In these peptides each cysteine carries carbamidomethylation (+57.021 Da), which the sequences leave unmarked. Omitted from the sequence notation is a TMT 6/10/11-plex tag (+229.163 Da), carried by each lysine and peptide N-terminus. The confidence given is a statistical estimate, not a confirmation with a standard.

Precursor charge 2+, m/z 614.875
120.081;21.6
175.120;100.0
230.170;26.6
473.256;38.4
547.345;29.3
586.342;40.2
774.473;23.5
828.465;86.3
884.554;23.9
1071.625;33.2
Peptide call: DQLLELLR
Reliability: almost certain, 99%
Monoisotopic mass: 1227.7390 Da
Share of listed intensity explained: 75%
Bond coverage: 5 of 7
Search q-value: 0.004
Protein match: Probable ATP-dependent RNA helicase DDX4 isoform X1 (ddx4, A0AC58GIH0)
Location: 598-605
Taxon: Danio rerio
Neutral mass: 1227.735 Da
Order not shown by the fragments: L4-E5
Fragment ions:
y1: 175.120
b5: 828.465
b3: 586.342
b2: 473.256
cleaved tag: 230.170
y7: 884.554

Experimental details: This one is from Danio rerio. Sample conditions: material: testis; time: 21 days exposure. enzyme=trypsin. The spectra were recorded on Q Exactive.